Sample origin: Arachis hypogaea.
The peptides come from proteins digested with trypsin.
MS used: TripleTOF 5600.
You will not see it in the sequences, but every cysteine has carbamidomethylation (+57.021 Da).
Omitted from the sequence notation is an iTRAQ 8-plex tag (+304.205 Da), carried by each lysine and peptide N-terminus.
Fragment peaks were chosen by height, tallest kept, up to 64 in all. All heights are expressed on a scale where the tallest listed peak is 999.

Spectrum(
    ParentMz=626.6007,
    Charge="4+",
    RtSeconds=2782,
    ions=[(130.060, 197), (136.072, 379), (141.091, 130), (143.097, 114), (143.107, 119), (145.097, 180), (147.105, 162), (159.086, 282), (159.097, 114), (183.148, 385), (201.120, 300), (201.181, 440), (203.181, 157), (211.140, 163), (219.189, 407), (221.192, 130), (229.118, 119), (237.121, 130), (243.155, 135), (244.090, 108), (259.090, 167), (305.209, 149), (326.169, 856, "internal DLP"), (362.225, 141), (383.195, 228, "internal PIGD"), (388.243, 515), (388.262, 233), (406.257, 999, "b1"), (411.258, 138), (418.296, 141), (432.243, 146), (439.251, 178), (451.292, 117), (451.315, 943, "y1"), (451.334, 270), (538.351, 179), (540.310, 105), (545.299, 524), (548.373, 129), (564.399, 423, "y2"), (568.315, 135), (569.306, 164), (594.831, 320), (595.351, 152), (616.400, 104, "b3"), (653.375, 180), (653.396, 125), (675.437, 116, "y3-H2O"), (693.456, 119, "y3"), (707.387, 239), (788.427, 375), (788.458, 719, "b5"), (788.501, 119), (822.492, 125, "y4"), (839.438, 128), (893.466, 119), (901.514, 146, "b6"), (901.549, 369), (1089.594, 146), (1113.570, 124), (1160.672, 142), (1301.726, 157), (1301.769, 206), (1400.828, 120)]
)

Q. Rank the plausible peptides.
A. TPIGDLPIDLEVNEELK (near certain, 99%)

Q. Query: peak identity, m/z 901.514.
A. You are looking at b6 at m/z 901.514, which corresponds to the first 6 residues (TPIGDL), charge 1+.

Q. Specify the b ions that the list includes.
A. b1, b3, b5 and b6.

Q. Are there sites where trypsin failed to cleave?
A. No site was missed.